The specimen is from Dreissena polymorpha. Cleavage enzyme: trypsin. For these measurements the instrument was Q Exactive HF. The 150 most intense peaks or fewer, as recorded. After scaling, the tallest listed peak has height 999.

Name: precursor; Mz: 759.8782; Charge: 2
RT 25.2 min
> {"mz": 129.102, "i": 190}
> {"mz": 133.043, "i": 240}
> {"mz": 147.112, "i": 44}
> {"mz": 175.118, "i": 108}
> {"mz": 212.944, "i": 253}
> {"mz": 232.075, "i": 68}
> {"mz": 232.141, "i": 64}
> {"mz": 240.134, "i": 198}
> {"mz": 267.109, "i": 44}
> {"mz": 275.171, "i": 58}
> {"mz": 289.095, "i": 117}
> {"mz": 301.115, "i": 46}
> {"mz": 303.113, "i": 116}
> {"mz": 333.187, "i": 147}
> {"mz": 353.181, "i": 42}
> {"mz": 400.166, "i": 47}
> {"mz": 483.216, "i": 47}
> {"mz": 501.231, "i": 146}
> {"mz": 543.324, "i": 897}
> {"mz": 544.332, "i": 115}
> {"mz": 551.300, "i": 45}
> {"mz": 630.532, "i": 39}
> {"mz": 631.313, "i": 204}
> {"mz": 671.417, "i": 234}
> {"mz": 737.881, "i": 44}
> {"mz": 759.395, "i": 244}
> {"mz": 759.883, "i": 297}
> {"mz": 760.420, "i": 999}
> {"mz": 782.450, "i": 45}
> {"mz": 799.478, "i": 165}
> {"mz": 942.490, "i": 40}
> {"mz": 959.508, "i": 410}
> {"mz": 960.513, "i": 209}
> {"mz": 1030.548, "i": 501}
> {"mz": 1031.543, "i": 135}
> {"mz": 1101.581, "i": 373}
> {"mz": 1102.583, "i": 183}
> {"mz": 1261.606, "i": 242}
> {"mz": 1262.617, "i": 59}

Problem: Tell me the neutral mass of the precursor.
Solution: Take the m/z, subtract 1.00728, multiply what remains by 2, and you get 1517.742 Da.

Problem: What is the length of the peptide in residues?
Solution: The peptide is 14 residues long.

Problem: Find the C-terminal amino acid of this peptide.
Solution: Arginine, R.

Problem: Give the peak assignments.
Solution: 133.043 = imm. C(cam), 175.118 = y1, 232.075 = int. C(+57.02)A, 232.141 = y2, 240.134 = b3-18, 289.095 = int. C(+57.02)Q, 303.113 = int. C(+57.02)AA, 333.187 = y3, 400.166 = b4-18, 543.324 = y5, 544.332 = y5 M+1, 551.300 = y10^2+, 631.313 = y11^2+, 671.417 = y6, 759.883 = precursor^2+, 782.450 = y7-17, 799.478 = y7, 942.490 = y8-17, 959.508 = y8, 960.513 = y8 M+1, 1030.548 = y9, 1031.543 = y9 M+1, 1101.581 = y10, 1102.583 = y10 M+1, 1261.606 = y11, 1262.617 = y11 M+1

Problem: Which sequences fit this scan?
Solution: {"GSLC(+57.02)AAC(+57.02)QKPITGR": "99%"}

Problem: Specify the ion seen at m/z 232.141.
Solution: m/z 232.141, ion y2, the last 2 residues (GR), charge 1+.

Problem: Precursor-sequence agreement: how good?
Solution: -1.6 ppm, based on a calculated m/z of 759.8794.